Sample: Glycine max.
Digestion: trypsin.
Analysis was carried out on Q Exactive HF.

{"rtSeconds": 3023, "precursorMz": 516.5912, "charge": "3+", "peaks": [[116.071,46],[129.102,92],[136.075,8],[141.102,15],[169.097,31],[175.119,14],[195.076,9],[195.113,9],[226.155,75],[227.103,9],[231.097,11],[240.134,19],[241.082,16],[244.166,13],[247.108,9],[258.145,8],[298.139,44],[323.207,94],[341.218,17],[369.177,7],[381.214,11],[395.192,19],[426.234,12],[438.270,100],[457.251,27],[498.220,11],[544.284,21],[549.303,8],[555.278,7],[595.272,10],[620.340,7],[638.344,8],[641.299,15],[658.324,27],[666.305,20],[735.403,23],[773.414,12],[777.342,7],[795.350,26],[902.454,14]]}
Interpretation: EEEKPAEPAEPPKP, fairly confident
Calculated mass: 1546.7515 Da
Error: +0.2 ppm
Intensity explained: 60%
Bonds covered: 5 of 13
Source protein: Developmentally-regulated plasma membrane polypeptide (LOC100499895, C6SXW7)
Residues: 194-207
Order not shown by the fragments: E1-E7, P8-E10
Annotation: 438.270 y4; 323.207 y3-H2O; 226.155 y2-H2O; 116.071 y1; 298.139 b5-H2O^2; 795.350 b7-H2O; 735.403 y7; 666.305 b6-H2O; 395.192 internal PAEP; 341.218 y3; 241.082 b2-H2O; 244.166 y2; 426.234 internal EKPA; 231.097 a2; 498.220 b4-H2O; 595.272 b5-H2O; 549.303 y5-H2O; 369.177 internal AEPA; 620.340 y6-H2O